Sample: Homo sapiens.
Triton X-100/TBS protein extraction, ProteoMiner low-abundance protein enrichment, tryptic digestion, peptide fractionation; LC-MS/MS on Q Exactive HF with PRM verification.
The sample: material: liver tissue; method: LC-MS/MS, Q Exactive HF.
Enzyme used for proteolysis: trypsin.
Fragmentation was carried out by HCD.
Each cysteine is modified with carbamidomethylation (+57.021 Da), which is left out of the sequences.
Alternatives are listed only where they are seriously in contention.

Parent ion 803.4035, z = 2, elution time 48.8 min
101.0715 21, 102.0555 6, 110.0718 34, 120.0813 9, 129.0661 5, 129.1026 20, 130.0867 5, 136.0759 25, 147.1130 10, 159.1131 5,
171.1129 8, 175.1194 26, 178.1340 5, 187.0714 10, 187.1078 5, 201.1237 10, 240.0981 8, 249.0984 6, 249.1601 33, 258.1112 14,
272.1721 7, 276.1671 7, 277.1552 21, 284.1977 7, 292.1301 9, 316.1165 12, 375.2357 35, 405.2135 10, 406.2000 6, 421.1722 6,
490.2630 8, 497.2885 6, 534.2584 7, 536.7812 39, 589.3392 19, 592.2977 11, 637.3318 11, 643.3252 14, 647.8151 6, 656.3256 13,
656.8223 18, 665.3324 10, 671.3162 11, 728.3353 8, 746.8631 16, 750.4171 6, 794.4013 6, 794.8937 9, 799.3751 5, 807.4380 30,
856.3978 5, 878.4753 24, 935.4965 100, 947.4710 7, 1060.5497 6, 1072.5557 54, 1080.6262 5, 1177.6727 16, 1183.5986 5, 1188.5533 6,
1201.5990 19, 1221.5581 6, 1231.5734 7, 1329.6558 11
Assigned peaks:
935.4965  y9
1072.5557  y10
536.7812  y10^2+
375.2357  y3
110.0718  Imm-H
249.1601  a2
807.4380  y7
175.1194  y1
136.0759  Imm-Y
878.4753  y8
101.0715  Imm-Q
277.1552  b2
1201.5990  y11
656.8223  b12-H2O^2+
746.8631  y13^2+
643.3252  a5
258.1112  int(QQ(deam))
656.3256  y12-H2O^2+
637.3318  y5
592.2977  y11-H2O^2+
671.3162  b5
1329.6558  y12
665.3324  y12^2+
201.1237  int(VT)
405.2135  b3
120.0813  Imm-F
794.8937  p-NH3^2+
292.1301  int(YQ)
490.2630  y4
728.3353  b6
171.1129  int(GL)
276.1671  y2
534.2584  b4
1231.5734  b11
794.4013  p-H2O^2+
421.1722  int(YQQ(deam))
750.4171  y6
799.3751  b7
1183.5986  y11-H2O
129.0661  int(GA)
856.3978  b8
Plausible peptides:
  LYQQ(deam)HGAGLFDVTR, 0.95
Mods: deamidation on Q4
Backbone bonds with an ion: 13 of 13
Protein match: Tripeptidyl-peptidase 1 (TPP1, O14773)
Residues: 507-520
Measured neutral mass: 1604.792 Da